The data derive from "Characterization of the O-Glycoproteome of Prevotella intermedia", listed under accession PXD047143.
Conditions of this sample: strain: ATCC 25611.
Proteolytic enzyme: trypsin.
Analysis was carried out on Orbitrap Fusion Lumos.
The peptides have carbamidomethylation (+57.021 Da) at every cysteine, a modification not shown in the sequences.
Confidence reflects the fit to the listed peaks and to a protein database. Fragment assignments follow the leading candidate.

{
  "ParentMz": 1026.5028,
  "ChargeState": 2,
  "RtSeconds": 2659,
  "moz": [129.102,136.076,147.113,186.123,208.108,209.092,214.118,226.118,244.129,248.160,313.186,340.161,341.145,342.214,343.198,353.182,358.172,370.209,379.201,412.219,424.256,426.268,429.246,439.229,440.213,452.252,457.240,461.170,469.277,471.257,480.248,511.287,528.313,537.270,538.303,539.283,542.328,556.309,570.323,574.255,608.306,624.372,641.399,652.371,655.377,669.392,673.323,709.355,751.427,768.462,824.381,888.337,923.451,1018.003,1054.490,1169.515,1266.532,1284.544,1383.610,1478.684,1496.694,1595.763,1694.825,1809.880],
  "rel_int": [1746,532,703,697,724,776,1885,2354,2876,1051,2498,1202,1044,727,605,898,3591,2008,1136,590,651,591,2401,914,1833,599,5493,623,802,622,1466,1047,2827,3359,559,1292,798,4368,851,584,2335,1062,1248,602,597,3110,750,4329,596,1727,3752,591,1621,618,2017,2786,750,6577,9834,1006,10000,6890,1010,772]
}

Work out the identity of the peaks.
y1+ at 147.113, y2+ at 248.160, y3+ at 379.201, y4+ at 480.248, y5+ at 537.270, y6+ at 608.306, y7+ at 709.355, y8+ at 824.381, y9+ at 923.451, y10+ at 1054.490, y11+ at 1169.515, y12+ at 1284.544, y13+ at 1383.610, y14+ at 1496.694, y15+ at 1595.763, y16+ at 1694.825, b2+ at 244.129, b3+ at 358.172, b4+ at 457.240, b5+ at 556.309, b6+ at 669.392, b7+ at 768.462, y1-H2O+ at 129.102, y12-H2O+ at 1266.532, y14-H2O+ at 1478.684, b2-H2O+ at 226.118, b3-H2O+ at 340.161, b3-NH3+ at 341.145, b4-H2O+ at 439.229, b4-NH3+ at 440.213, b5-H2O+ at 538.303, b5-NH3+ at 539.283, b6-NH3+ at 652.371, b7-NH3+ at 751.427, a4+ at 429.246, a5+ at 528.313, a6+ at 641.399, internal-NV-CO at 186.123, internal-NV at 214.118, internal-NVV at 313.186, internal-KNV at 342.214, internal-NVVI at 426.268, internal-VDDM at 461.170

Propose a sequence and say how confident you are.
{"DKNVVIVDDMVDTAGTMTK": "high"}